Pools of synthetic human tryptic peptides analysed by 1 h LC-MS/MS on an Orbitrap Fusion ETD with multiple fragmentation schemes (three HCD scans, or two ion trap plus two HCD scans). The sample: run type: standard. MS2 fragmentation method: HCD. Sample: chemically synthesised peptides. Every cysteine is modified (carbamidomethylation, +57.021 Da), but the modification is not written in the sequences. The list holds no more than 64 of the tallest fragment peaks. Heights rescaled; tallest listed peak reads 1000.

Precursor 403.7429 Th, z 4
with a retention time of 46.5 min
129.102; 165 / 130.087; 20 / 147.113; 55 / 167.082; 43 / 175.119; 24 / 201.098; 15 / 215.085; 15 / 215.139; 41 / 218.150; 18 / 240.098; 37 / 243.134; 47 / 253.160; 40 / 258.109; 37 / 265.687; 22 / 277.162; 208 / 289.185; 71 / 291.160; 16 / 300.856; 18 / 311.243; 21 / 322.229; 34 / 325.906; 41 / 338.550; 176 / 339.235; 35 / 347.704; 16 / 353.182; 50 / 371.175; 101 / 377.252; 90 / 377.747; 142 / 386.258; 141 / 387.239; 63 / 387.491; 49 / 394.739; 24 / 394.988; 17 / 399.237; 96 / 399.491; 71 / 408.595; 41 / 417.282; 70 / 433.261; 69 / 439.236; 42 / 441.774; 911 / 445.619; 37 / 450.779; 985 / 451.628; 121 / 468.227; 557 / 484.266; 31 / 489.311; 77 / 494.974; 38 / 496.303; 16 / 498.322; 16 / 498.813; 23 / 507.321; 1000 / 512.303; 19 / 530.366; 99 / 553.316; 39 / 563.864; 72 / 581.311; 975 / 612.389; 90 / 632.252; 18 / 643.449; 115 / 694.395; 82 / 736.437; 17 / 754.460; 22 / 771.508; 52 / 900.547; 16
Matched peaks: y1 +K (147.113), y2 +A (218.150), y3 +A (289.185), y4 +K (417.282), y5 +L (530.366), y5++ (265.687), y6 +L (643.449), y6++ (322.229), y7 +Q (771.508), y7++ (386.258), y8 +E (900.547), y8++ (450.779), y8+++ (300.856), y9++ +L (507.321), y9+++ (338.550), y10++ +L (563.864), y11++ +P (612.389), y11+++ (408.595), y13+++ +MK (494.974), y1-H2O (129.102), y1-NH3 (130.087), y7-NH3++ (377.747), y8-H2O++ (441.774), y9-NH3++ (498.813), b3-H2O (371.175), b4-H2O (468.227), b5-H2O (581.311), b5-H2O++ (291.160), b6-H2O (694.395), b6-H2O++ (347.704), p-H2O++++ (399.237), p-NH3++++ (399.491), LE-CO internal (215.139), EQ-H2O internal (240.098), LE internal (243.134), EQ internal (258.109)
Top hit: EMKPLLEQLLKAAK - 0.99
Formula: C73H130N18O20S; Matched intensity: 84%; Bonds covered: 12 of 13; Neutral mass: 1610.942 Da; Residues the ladder does not order: M2-K3